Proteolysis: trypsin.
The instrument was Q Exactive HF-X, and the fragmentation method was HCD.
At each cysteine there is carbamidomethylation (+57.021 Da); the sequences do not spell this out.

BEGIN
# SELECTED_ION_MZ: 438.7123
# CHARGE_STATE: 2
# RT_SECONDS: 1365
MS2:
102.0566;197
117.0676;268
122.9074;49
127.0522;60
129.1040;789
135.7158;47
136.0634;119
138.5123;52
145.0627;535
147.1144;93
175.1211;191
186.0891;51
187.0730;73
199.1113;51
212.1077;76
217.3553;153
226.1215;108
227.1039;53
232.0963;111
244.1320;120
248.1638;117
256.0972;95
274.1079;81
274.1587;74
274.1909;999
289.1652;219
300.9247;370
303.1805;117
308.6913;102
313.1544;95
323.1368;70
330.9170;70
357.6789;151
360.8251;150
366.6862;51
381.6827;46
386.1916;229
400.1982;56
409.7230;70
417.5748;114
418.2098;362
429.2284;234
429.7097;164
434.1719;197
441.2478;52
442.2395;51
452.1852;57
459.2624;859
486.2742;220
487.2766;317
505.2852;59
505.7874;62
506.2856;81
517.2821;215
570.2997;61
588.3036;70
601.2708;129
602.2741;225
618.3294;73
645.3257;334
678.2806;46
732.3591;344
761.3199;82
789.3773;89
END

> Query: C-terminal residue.
Lysine, i.e. K.

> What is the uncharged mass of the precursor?
A neutral mass of 875.410 Da follows from (m/z − 1.00728) × 2.

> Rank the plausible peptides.
SGSGEPNTK
Match confidence: 99%
Next best: nothing close

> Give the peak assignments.
147.1144 = y1, 248.1638 = y2, 459.2624 = y4, 588.3036 = y5, 645.3257 = y6, 732.3591 = y7, 366.6862 = y7^2, 789.3773 = y8, 145.0627 = b2, 232.0963 = b3, 129.1040 = y1-H2O, 441.2478 = y4-H2O, 442.2395 = y4-NH3, 570.2997 = y5-H2O, 357.6789 = y7-H2O^2, 386.1916 = y8-H2O^2, 127.0522 = b2-H2O, 117.0676 = a2, 429.7097 = parent-H2O^2, 256.0972 = int(SGE-H2O), 274.1079 = int(SGE), 313.1544 = int(PNT), 102.0566 = E immonium

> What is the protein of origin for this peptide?
Large ribosomal subunit protein uL11 (rplK, A0A4V3J033, Carnobacterium divergens), residues 103 to 111; number of other genes with the same peptide: 1.

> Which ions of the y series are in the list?
y1, y2, y4, y5, y6, y7 and y8.

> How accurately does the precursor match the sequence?
Calc. m/z 438.7065, error +13.2 ppm.

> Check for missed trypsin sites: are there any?
No, none.